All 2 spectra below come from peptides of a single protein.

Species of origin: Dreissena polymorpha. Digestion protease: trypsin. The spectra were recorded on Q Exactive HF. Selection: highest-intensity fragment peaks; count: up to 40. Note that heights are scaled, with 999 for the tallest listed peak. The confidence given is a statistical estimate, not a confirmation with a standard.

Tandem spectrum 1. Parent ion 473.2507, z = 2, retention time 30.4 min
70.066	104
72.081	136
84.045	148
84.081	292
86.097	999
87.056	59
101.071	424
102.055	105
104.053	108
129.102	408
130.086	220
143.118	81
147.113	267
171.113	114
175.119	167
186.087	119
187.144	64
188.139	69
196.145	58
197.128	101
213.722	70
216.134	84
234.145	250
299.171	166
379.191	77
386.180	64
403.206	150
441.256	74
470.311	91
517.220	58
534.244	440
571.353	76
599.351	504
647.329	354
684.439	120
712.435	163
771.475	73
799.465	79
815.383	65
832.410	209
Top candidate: LGQIMNNR
Match confidence: 99%
Alternative assignments: none
Assignments:
70.066	104	n/a
72.081	136	n/a
84.045	148	immonium Q-NH3
84.081	292	n/a
86.097	999	immonium L/I
87.056	59	immonium N
101.071	424	immonium Q
102.055	105	n/a
104.053	108	immonium M
129.102	408	n/a
130.086	220	n/a
143.118	81	a2
147.113	267	n/a
171.113	114	b2
175.119	167	y1
186.087	119	int. GQ
187.144	64	n/a
188.139	69	n/a
196.145	58	n/a
197.128	101	n/a
213.722	70	n/a
216.134	84	n/a
234.145	250	n/a
299.171	166	b3
379.191	77	n/a
386.180	64	y3-NH3
403.206	150	y3
441.256	74	n/a
470.311	91	n/a
517.220	58	y4-NH3
534.244	440	y4
571.353	76	n/a
599.351	504	n/a
647.329	354	y5
684.439	120	n/a
712.435	163	n/a
771.475	73	n/a
799.465	79	n/a
815.383	65	y7-NH3
832.410	209	y7

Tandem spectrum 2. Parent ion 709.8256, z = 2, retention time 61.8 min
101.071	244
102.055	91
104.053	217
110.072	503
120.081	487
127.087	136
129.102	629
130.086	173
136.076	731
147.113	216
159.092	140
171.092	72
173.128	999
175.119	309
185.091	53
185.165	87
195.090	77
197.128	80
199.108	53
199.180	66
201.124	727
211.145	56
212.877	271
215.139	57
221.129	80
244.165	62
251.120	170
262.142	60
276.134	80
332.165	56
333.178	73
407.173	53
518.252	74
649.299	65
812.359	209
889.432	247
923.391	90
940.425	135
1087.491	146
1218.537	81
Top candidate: TVMFQYMNAADK
Match confidence: 99%
Alternative assignments: none
Assignments:
101.071	244	immonium Q
102.055	91	n/a
104.053	217	immonium M
110.072	503	n/a
120.081	487	immonium F
127.087	136	n/a
129.102	629	y1-H2O
130.086	173	y1-NH3
136.076	731	immonium Y
147.113	216	y1
159.092	140	n/a
171.092	72	n/a
173.128	999	a2
175.119	309	n/a
185.091	53	n/a
185.165	87	n/a
195.090	77	n/a
197.128	80	n/a
199.108	53	n/a
199.180	66	n/a
201.124	727	b2
211.145	56	n/a
212.877	271	n/a
215.139	57	n/a
221.129	80	n/a
244.165	62	n/a
251.120	170	n/a
262.142	60	y2
276.134	80	int. FQ
332.165	56	b3
333.178	73	y3
407.173	53	int. MFQ
518.252	74	y5
649.299	65	y6
812.359	209	y7
889.432	247	n/a
923.391	90	y8-NH3
940.425	135	y8
1087.491	146	y9
1218.537	81	y10

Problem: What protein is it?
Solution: Bleomycin hydrolase (DPMN_015176, A0A9D4ND52).

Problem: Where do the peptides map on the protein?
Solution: LGQIMNNR (177-184), TVMFQYMNAADK (230-241).

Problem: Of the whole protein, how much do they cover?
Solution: Out of 467 residues, 20; that is 4%.